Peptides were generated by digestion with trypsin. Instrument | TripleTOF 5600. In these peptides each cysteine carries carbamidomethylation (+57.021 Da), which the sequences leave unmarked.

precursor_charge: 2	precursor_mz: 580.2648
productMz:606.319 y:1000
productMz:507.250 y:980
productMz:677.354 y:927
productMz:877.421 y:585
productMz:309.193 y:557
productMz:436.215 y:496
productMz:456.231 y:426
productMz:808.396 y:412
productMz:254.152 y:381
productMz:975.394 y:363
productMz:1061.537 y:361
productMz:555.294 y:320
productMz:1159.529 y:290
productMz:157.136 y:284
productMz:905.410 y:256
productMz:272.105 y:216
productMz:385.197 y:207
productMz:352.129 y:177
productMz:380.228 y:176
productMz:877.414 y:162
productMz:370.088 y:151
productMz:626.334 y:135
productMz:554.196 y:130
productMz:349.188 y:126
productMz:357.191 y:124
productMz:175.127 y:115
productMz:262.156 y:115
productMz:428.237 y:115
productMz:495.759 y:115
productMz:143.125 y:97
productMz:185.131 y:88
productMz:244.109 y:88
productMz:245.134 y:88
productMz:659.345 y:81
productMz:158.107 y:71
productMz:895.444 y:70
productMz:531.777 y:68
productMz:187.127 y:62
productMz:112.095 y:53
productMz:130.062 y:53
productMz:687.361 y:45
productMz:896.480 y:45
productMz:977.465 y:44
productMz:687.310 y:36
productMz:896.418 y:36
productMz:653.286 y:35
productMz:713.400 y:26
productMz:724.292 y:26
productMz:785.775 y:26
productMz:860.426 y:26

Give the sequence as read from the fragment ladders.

Precursor m/z 580.2648, charge 2+, neutral mass 1158.515 Da.

y ladder as read from the C-terminus, with water plus a proton (19.018) as the base:
y2 262.156: +243.138 = tentatively D + K, or R + S, order unknown
y3 349.188: +87.032 = S
y4 436.215: +87.027 = S
y5 507.250: +71.035 = A
y6 606.319: +99.069 = V
y7 677.354: +71.035 = A
y8 808.396: +131.042 = M
y9 975.394: +166.998 = S(+79.97)
Delta (MH+ - last y): 184.13 = tentatively A + L/I, order unknown

b ladder, read from the N-terminal end, beginning with a proton (1.007):
b2 185.131: +184.124 = tentatively A + L/I, order unknown
b3 352.129: +166.998 = S(+79.97)
b5 554.196: +202.067 = tentatively A + M, or D + S, order unknown

Sequence with mass gaps: [184.124]S[Phospho]MAVASS[243.138].

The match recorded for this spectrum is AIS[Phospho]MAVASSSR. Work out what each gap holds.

184.124: AI, 184.121 by calculation
243.138: SR, 243.133 by calculation
Whole peptide: calculated 1158.510 Da, measured 1158.515.

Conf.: near certain
Peak assignments:
- y2, 262.156
- y3, 349.188
- y4, 436.215
- y5, 507.250
- y6, 606.319
- y7, 677.354
- y8, 808.396
- y9, 975.394
- b2, 185.131
- b3, 352.129
- b5, 554.196
- y7-18, 659.345
- y9-98, 877.421
- y10-98(2+), 495.759
- b3-98, 254.152
- b4-98, 385.197
- b5-98, 456.231
- b6-98, 555.294
- b7-98, 626.334
- a2, 157.136